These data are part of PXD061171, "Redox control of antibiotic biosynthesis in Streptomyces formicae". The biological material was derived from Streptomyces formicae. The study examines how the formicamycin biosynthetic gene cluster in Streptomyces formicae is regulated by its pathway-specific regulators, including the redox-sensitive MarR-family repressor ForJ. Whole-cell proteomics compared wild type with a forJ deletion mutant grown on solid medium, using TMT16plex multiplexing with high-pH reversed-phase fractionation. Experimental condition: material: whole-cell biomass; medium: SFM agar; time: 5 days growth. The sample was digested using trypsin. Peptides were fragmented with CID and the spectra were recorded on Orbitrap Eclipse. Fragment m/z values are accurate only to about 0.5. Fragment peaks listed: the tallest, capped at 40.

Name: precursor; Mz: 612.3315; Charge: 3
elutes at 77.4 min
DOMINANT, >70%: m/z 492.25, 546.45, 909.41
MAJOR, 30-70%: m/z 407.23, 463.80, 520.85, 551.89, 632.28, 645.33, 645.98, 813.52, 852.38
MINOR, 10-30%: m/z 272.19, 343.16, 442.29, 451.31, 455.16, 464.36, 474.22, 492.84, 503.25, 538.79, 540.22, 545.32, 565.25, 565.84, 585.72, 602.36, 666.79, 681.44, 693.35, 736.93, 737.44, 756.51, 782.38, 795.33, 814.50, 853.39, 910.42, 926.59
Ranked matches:
#1 (tmtpro)-AGIPLGLGGYEC(cam)APR [99%]
Formula: C75[13C]7H132N20[15N]2O23S
Monoisotopic mass: 1833.9732 Da
Precursor error: -0.3 ppm
Share of listed intensity explained: 69%
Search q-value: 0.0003
Protein: Pigment protein (KY5_8117, A0A291QNQ0)
Observed mass: 1833.973 Da
Residues whose order the peaks leave open: A1-I3, P4-L5, P14-R15
Peak labels: 272.19 is y2; 343.16 is y3; 455.16 is y8^2; 463.80 is b7^2; 492.25 is b8^2; 503.25 is y4; 520.85 is b9^2; 540.22 is y10^2; 546.45 is b3; 602.36 is b10^2; 632.28 is y5; 645.33 is y12^2; 666.79 is b11^2; 756.51 is b5; 782.38 is b13^2; 795.33 is y6; 813.52 is b6; 814.50 is b6+i; 852.38 is y7; 853.39 is y7+i; 909.41 is y8; 910.42 is y8+i; 926.59 is b7